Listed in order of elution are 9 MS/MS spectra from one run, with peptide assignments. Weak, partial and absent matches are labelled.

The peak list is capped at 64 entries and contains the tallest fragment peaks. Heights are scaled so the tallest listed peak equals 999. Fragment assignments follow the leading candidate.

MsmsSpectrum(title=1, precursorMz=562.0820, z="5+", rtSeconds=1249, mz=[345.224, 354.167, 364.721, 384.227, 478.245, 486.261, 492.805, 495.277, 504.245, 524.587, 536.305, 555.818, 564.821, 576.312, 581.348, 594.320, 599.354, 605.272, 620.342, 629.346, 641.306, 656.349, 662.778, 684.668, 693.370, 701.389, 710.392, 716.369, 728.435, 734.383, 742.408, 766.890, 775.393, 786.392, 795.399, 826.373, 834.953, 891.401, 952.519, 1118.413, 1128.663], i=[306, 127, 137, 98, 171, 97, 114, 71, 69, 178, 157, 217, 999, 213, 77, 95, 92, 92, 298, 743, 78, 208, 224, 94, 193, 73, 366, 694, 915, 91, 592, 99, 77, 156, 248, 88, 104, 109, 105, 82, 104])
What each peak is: 728.435 y7+; 364.721 y7++; 492.805 y10++ +GAK; 536.305 y11++ +S; 564.821 y12++ +G; 629.346 y13++ +E; 716.369 y14++ +C[Propionamide]; 766.890 y15++ +T; 795.399 y16++ +G; 555.818 y12-H2O++; 620.342 y13-H2O++; 786.392 y16-H2O++; 354.167 b3-H2O+; 710.392 b6-H2O+; 952.519 b8-H2O+; 384.227 int. KPGT
Call: EIEISRLESC[Carbamidomethyl]GTC[Propionamide]EGSGAKPGTKPTK
Confidence: about even, 40%
Alternatives: other (about even, 60%)

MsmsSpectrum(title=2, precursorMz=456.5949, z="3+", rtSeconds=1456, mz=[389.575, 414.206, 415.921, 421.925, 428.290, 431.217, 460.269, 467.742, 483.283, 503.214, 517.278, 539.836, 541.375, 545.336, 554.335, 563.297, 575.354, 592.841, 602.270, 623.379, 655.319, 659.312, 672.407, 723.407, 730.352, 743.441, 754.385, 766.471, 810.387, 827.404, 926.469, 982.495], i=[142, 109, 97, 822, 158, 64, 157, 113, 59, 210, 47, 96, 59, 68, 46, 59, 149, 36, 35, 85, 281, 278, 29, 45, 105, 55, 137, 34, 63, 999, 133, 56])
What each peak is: 503.214 y5+; 659.312 y7+ +GV; 730.352 y8+ +A; 827.404 y9+ +P; 414.206 y9++; 926.469 y10+ +V; 541.375 b5+; 766.471 b8+ +PAG; 810.387 y9-NH3+; 428.290 int. SLKV
Call: ISLKVPAGVD[Dehydrated]SGSR
Confidence: less likely, 25%
Alternatives: ISLKVPAGVDSGS[Dehydrated]R (less likely, 5%); ISLKVPAGVDS[Dehydrated]GSR (less likely, 5%); other (more likely than not, 65%)

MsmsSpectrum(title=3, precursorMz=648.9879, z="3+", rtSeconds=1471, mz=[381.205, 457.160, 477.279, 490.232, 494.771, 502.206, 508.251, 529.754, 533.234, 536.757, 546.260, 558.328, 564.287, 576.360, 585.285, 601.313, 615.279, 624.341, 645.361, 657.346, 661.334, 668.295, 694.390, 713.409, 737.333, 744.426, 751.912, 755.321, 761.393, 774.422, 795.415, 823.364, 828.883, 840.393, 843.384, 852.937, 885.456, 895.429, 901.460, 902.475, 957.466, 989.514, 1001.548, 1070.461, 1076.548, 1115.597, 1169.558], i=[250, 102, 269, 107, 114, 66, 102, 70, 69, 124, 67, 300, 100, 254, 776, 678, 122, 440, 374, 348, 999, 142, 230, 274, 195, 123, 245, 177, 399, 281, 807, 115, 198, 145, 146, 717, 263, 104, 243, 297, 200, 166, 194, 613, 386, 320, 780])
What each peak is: 624.341 y6+; 761.393 y7+ +H; 381.205 y7++; 989.514 y9+ +DI; 1076.548 y10+ +S; 508.251 b4+; 668.295 b5+ +C[Carbamidomethyl]; 755.321 b6+ +S; 1070.461 b9+ +LSD; 895.429 y16-NH3++
Call: HQLEC[Carbamidomethyl]SLSDIHGSGYLK via the M+1 peak
Confidence: highly likely, 90%
Alternatives: none found
Monoisotopic mass: 1942.9207 Da
Share of listed intensity explained: 21%

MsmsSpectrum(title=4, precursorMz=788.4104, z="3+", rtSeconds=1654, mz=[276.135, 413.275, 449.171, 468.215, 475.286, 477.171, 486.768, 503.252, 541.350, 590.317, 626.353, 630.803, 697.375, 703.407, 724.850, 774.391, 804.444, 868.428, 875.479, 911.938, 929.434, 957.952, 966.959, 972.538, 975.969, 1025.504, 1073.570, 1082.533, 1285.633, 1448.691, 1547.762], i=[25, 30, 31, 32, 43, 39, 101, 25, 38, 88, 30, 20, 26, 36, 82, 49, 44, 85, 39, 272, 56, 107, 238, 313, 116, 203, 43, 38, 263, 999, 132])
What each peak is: 475.286 y4+; 590.317 y5+ +D; 703.407 y6+ +I; 804.444 y7+ +T; 875.479 y8+ +A; 972.538 y9+ +P; 486.768 y9++; 1073.570 y10+ +T; 1285.633 y12+ +N[Ammonia-loss]D; 1448.691 y13+ +Y; 724.850 y13++; 1547.762 y14+ +V; 774.391 y14++; 868.428 y16++ +ST; 911.938 y17++ +S; 975.969 y18++ +Q; 1025.504 y19++ +V; 413.275 b4+; 966.959 y18-H2O++; 697.375 b7-H2O+; 626.353 int. PATIDK
Call: VTIVQSSTVYN[Ammonia-loss]DTPATIDKAEK
Confidence: more likely than not, 70%
Alternatives: other (less likely, 30%)

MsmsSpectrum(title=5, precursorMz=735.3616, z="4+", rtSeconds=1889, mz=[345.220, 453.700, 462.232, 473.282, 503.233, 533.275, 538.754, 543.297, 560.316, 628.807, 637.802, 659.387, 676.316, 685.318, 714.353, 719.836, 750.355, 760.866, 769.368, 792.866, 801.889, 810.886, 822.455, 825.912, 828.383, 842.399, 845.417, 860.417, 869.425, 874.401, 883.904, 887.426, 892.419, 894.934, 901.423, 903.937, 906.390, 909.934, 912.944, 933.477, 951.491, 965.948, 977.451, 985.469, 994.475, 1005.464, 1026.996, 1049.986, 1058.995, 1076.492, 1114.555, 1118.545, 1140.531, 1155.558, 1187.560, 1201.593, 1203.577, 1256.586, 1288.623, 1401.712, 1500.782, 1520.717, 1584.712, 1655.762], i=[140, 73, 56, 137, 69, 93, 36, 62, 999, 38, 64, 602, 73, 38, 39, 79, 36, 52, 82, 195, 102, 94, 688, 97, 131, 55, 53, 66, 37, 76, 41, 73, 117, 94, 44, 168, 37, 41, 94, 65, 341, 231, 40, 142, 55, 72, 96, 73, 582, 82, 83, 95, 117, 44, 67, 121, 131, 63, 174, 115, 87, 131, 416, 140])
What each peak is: 345.220 y3+ +GLR; 473.282 y4+ +Q; 560.316 y5+ +S; 659.387 y6+ +V; 822.455 y7+ +Y; 951.491 y8+ +E; 1114.555 y9+ +Y; 1201.593 y10+ +S; 1288.623 y11+ +S; 1401.712 y12+ +L; 1500.782 y13+ +V; 1203.577 y22++; 462.232 b4+; 533.275 b5+ +A; 719.836 b14++; 769.368 b15++ +V; 825.912 b16++ +L; 869.425 b17++ +S; 912.944 b18++ +S; 994.475 b19++ +Y; 1058.995 b20++ +E; 1140.531 b21++ +Y; 543.297 y5-NH3+; 933.477 y8-H2O+; 1076.492 b11-NH3+; 1520.717 b15-NH3+; 760.866 b15-NH3++; 860.417 b17-H2O++; 903.937 b18-H2O++; 985.469 b19-H2O++; 1049.986 b20-H2O++
Call: SVFQAPM[Oxidation]GTGTHHAVLSSYEYVSQGLR
Confidence: almost certain, 98%
Alternatives: none found
Monoisotopic mass: 2937.4079 Da
Share of listed intensity explained: 67%

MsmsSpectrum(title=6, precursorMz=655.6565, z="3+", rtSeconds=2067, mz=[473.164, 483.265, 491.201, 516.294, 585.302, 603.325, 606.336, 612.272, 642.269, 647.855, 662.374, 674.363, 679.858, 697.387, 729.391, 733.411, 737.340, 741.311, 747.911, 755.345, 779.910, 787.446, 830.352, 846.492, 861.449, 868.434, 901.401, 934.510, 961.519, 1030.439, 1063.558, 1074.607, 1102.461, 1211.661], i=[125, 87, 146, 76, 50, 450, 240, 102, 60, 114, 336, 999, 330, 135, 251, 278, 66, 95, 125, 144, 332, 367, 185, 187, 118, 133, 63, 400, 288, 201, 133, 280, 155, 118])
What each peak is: 516.294 y4+; 603.325 y5+ +S; 674.363 y6+ +A; 787.446 y7+ +I; 934.510 y8+ +F; 1063.558 y9+ +E; 830.352 b9+; 901.401 b10+ +A; 1030.439 b11+ +E; 741.311 b8-H2O+
Call: EAVDDTAGAAEFIASNNLR via the M+1 peak
Confidence: highly likely, 90%
Alternatives: none found
Monoisotopic mass: 1962.9283 Da
Share of listed intensity explained: 41%
Protein match: Arogenate dehydratase/prephenate dehydratase 6, chloroplastic (ADT6, Q9SGD6)

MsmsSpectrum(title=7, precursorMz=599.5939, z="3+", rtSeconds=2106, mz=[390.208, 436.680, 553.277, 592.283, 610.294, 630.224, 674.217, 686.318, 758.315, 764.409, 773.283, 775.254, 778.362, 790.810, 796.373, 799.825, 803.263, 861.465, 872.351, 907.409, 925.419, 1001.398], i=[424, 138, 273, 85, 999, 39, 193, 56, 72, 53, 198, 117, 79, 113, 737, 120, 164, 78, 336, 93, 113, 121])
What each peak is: 390.208 y3+ +SQR; 553.277 y4+ +Y; 610.294 y5+ +G; 796.373 y6+ +W; 925.419 y7+ +E; 799.825 y12++; 758.315 b6+; 872.351 b7+ +N; 1001.398 b8+ +E; 592.283 y5-H2O+; 778.362 y6-H2O+; 907.409 y7-H2O+; 790.810 y12-H2O++
Call: VVAWYDNEWGYSQR, carrying an aluminium ion in place of three protons (+23.958 Da) at an undetermined site
Confidence: highly likely, 90%
Alternatives: none found

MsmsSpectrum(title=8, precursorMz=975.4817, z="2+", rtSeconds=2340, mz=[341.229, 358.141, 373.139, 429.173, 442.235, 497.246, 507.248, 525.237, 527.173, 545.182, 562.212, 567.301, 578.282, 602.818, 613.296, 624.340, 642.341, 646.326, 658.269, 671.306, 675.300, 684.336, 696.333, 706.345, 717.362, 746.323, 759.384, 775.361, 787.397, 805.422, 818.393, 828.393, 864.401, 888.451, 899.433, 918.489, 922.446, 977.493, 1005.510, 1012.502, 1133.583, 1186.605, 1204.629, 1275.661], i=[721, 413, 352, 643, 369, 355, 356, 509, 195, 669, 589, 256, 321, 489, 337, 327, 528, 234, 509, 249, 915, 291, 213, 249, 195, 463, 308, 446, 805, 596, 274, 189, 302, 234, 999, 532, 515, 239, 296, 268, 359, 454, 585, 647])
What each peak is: 562.212 y6+; 675.300 y7+ +L; 746.323 y8+ +A; 642.341 b6+; 805.422 b7+ +Y; 918.489 b8+ +L; 1005.510 b9+ +S; 1133.583 b10+ +Q; 1204.629 b11+ +A; 1275.661 b12+ +A; 373.139 y4-NH3+; 545.182 y6-NH3+; 658.269 y7-NH3+; 624.340 b6-H2O+; 787.397 b7-H2O+; 1186.605 b11-H2O+; 507.248 int. ETYL
Call: VQLAETYLSQAALGDANAD
Confidence: highly likely, 90%
Alternatives: none found
Monoisotopic mass: 1948.9378 Da
Share of listed intensity explained: 48%

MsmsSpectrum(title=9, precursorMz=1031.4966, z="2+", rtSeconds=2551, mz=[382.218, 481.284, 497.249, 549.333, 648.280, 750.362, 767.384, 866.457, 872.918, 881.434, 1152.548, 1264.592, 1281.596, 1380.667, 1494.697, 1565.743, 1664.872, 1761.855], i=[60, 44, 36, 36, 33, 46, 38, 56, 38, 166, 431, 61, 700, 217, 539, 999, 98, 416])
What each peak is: 767.384 y5+; 866.457 y6+ +V; 1152.548 y9+ +GND; 1281.596 y10+ +E; 1380.667 y11+ +V; 1494.697 y12+ +N; 1565.743 y13+ +A; 1761.855 y15+ +PV; 881.434 y15++; 497.249 b4+; 750.362 y5-NH3+; 872.918 y15-NH3++
Call: WNPVANVEGNDVW[Dioxidation]NFLR
Confidence: highly likely, 85%
Alternatives: other (less likely, 15%)
Monoisotopic mass: 2060.9704 Da
Share of listed intensity explained: 92%

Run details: The material is from Arabidopsis thaliana. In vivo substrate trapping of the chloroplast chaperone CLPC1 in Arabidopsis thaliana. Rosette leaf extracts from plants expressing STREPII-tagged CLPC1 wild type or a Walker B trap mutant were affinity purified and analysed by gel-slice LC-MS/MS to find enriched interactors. Sample conditions: material: rosette leaf, StrepTactin affinity eluate. Proteins were digested with trypsin. The data come from Q Exactive.